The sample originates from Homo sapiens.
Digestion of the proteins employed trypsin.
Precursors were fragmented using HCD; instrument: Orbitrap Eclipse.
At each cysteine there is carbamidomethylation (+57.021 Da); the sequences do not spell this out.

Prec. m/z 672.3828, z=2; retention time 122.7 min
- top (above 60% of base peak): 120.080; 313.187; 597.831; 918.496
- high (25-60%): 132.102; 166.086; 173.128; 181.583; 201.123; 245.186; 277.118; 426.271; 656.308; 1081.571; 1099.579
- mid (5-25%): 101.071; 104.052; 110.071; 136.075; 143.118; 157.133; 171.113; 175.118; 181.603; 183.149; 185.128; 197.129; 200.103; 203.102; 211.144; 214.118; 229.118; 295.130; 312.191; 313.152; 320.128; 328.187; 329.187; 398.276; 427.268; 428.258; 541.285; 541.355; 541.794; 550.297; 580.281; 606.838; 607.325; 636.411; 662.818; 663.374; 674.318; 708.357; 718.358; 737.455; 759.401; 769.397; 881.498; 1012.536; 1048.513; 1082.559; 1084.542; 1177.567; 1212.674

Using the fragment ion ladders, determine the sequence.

The 2+ precursor ion, m/z 672.3828, has neutral mass 1342.751 Da.

We read the y series from the C-terminus, starting from water plus a proton (19.018):
y1 132.102: +113.084 = L/I
y2 245.186: +113.084 = L/I
y? 550.297: +305.111 = a stretch of undetermined residues
y? 708.357: +158.060 = possibly A + S, or G + T (order not shown)
y? 918.496: +210.139 = possibly L/I + P (order not shown)
End of the y ladder to MH+: 425.26 = a stretch of undetermined residues

b series read N-terminus first; origin at a proton (1.007):
b2 185.128: +184.121 = possibly A + L/I (order not shown)
b3 313.187: +128.059 = Q
b4 426.271: +113.084 = L/I
b6 636.411: +210.140 = possibly L/I + P (order not shown)
b7 737.455: +101.044 = T
b9 881.498: +144.043 = possibly G + S (order not shown)
b10 1012.536: +131.038 = M
b11 1099.579: +87.043 = S
b12 1212.674: +113.095 = L/I
Last b ion to MH+ minus water: 113.07 = L/I

The complement of y 550.297 lies 57.01 from b 737.455: G
The complement of y 550.297 lies 87.03 from b 881.498: S

Sequence with mass gaps: <184.121>QL<210.140>TGSMSLL. L = Leu or Ile.

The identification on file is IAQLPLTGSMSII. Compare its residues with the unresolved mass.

184.121 Da is IA, whose residues add up to 184.121.
210.140 Da is PL, whose residues add up to 210.137.
Calculated mass 1342.753 Da; observed 1342.751 Da.

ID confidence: 0.99
Peak labels: 313.187 -> b3; 918.496 -> y9; 426.271 -> b4; 1081.571 -> b11-18; 1099.579 -> b11; 245.186 -> y2; 132.102 -> y1; 101.071 -> immonium Q; 737.455 -> b7; 1082.559 -> b11-17; 185.128 -> b2; 550.297 -> y5; 636.411 -> b6; 398.276 -> a4; 708.357 -> y7; 881.498 -> b9; 157.133 -> a2; 104.052 -> immonium M; 1212.674 -> b12; 312.191 -> int PLT; 663.374 -> p-18^2; 1012.536 -> b10